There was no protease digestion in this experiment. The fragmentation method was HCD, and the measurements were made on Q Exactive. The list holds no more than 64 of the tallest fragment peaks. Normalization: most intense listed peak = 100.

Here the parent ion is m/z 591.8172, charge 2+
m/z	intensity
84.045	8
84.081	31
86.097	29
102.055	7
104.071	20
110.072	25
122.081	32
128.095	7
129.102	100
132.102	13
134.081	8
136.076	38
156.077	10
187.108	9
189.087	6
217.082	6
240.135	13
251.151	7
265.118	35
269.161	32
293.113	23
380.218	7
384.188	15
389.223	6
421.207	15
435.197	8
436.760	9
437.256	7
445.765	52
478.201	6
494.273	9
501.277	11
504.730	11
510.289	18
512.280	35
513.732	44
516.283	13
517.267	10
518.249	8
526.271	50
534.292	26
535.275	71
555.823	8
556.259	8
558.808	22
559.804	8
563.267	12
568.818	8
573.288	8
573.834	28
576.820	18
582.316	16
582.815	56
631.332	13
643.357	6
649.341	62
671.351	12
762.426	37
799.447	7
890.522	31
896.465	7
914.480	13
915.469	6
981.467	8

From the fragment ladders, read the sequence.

The precursor has m/z 591.8172 and charge 2+, which gives a neutral mass of 1181.620 Da.

For the y series, read from the C-terminus and start from water plus a proton (19.018):
y1 132.102: +113.084 = L/I
y2 269.161: +137.059 = H
y3 384.188: +115.027 = D
y4 512.280: +128.092 = K
y5 649.341: +137.061 = H
y6 762.426: +113.085 = L/I
y7 890.522: +128.096 = K
Step from the final y ion to the whole peptide (MH+): 292.11 = a gap, perhaps E + Y

b ions, from the N-terminus, starting at a proton (1.007):
b2 293.113: +292.106 = a gap, perhaps E + Y
b3 421.207: +128.094 = K
b4 534.292: +113.085 = L/I
b5 671.351: +137.059 = H
b6 799.447: +128.096 = K
b7 914.480: +115.033 = D
Remainder from the last b ion to MH+ minus water: 250.14 = a gap, perhaps H + L/I

Putting the steps together: [gap 292.106]KLHKDHL. This is not a full sequence. Each L may be isoleucine.

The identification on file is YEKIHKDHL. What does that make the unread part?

- YE: calculated 292.106, observed 292.106
Its calculated mass is 1181.619 Da, and the precursor gives 1181.620.

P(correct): 0.99
Assignments: 84.045 immonium E-H2O; 84.081 immonium K-NH3; 86.097 immonium L/I; 102.055 immonium E; 110.072 immonium H; 132.102 y1; 136.076 immonium Y; 251.151 y2-H2O; 265.118 a2; 269.161 y2; 293.113 b2; 384.188 y3; 421.207 b3; 436.760 y7-H2O(2+); 445.765 y7(2+); 494.273 y4-H2O; 501.277 y8-H2O(2+); 510.289 y8(2+); 512.280 y4; 516.283 b4-H2O; 517.267 b4-NH3; 518.249 int HKDH; 526.271 b8(2+); 534.292 b4; 582.815 prec-H2O(2+); 631.332 y5-H2O; 643.357 a5; 649.341 y5; 671.351 b5; 762.426 y6; 799.447 b6; 890.522 y7; 896.465 b7-H2O; 914.480 b7